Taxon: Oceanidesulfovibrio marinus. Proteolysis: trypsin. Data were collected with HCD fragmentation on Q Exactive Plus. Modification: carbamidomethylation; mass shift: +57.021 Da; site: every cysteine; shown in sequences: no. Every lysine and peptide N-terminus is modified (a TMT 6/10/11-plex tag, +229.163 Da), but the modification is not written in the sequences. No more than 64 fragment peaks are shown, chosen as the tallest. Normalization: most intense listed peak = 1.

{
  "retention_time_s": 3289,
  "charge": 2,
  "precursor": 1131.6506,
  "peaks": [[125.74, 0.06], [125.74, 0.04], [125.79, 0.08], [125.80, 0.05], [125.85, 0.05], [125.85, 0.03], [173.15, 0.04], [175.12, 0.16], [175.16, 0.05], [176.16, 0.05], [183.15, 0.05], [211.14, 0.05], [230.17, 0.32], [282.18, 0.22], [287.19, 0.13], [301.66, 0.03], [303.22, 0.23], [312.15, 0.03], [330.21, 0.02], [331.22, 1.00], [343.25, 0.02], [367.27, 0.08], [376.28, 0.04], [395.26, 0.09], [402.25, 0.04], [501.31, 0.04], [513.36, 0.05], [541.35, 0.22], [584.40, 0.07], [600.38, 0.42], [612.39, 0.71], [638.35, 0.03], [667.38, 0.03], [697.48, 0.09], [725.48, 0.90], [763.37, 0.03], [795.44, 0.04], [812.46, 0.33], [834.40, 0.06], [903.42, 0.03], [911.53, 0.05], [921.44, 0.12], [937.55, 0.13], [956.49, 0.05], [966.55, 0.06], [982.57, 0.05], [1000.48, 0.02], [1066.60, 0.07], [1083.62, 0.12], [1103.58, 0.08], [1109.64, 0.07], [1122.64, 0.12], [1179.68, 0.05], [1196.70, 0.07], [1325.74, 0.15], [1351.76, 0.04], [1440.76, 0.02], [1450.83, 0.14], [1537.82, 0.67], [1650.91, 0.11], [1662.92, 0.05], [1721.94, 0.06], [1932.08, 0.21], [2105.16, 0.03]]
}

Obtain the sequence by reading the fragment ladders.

The precursor m/z of 1131.6506 at charge 2+ translates to a neutral mass of 2261.287 Da.

For the y series, read from the C-terminus and start from water plus a proton (19.018):
y1 175.12: +156.10 = R
y3 402.25: +227.13 = a gap that fits A + R, or L/I + N, or Q + V (order open)
y4 501.31: +99.06 = V
y5 600.38: +99.07 = V
y7 812.46: +212.08 = a gap that fits D + P (order open)
y8 911.53: +99.07 = V
y9 982.57: +71.04 = A
y10 1083.62: +101.05 = T
y11 1196.70: +113.08 = L/I
y12 1325.74: +129.04 = E
y13 1440.76: +115.02 = D
y14 1537.82: +97.06 = P
y15 1650.91: +113.09 = L/I
y16 1721.94: +71.03 = A
y18 1932.08: +210.14 = a gap that fits L/I + P (order open)
Taking the last y ion from MH+ leaves 330.21 = T with the terminal +229.16

b ions, from the N-terminus, starting at a proton (1.007):
b1 331.22: +330.21 = T with the terminal +229.16
b3 541.35: +210.13 = a gap that fits L/I + P (order open)
b4 612.39: +71.04 = A
b5 725.48: +113.09 = L/I
b7 937.55: +212.07 = a gap that fits D + P (order open)
b8 1066.60: +129.05 = E
b9 1179.68: +113.08 = L/I
b11 1351.76: +172.08 = a gap that fits A + T (order open)
b12 1450.83: +99.07 = V
b14 1662.92: +212.09 = a gap that fits D + P (order open)

Together the steps give T[210.13 Da]ALPDELTAV[212.09 Da]VV[227.13 Da]R, with each open stretch written as its mass. Read L as L or I.

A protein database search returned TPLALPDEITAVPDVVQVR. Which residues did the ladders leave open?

- PL: calculated 210.137, observed 210.13
- PD: calculated 212.080, observed 212.09
- QV: calculated 227.127, observed 227.13
The whole peptide comes to 2261.283 Da, against 2261.287 measured.

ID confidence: 99%
Fragment matches:
175.12  y1+
402.25  y3+
501.31  y4+
600.38  y5+
812.46  y7+
911.53  y8+
982.57  y9+
1083.62  y10+
1196.70  y11+
1325.74  y12+
1440.76  y13+
1537.82  y14+
1650.91  y15+
1721.94  y16+
1932.08  y18+
966.55  y18++
331.22  b1+
541.35  b3+
612.39  b4+
725.48  b5+
937.55  b7+
1066.60  b8+
1179.68  b9+
1351.76  b11+
1450.83  b12+
1662.92  b14+
795.44  y7-NH3+
303.22  a1+
513.36  a3+
584.40  a4+
697.48  a5+
1122.64  parent-H2O++
183.15  int. PL-CO
211.14  int. PL
282.18  int. PLA
312.15  int. VPD
395.26  int. PLAL
638.35  int. PDVVQV
230.17  intact tag